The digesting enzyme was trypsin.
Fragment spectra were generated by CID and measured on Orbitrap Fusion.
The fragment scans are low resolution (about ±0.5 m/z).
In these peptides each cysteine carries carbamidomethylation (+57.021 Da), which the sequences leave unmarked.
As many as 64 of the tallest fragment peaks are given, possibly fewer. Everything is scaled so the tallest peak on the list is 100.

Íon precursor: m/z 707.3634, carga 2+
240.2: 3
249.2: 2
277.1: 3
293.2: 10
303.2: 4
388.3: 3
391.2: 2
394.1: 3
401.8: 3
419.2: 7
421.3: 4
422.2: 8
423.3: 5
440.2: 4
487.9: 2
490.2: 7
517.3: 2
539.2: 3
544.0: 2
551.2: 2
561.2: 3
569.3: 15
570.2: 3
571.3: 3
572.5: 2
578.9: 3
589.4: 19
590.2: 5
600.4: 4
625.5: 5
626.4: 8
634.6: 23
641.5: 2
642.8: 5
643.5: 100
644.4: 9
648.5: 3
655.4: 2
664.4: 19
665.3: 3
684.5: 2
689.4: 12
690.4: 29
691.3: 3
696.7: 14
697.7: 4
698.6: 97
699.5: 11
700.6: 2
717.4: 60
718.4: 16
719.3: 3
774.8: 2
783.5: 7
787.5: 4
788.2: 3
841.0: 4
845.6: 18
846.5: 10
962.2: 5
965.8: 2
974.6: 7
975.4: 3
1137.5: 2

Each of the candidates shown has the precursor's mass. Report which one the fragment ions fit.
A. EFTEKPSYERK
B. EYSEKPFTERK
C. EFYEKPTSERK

(C)

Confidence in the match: very strong, 99%
Peak identities:
249.2 → a2
277.1 → b2
303.2 → y2
422.2 → b3-H2O
440.2 → b3
551.2 → b4-H2O
569.3 → b4
570.2 → b4 isotope
698.6 → p-H2O^2+
717.4 → y6
718.4 → y6 isotope
845.6 → y7
846.5 → y7 isotope
974.6 → y8
1137.5 → y9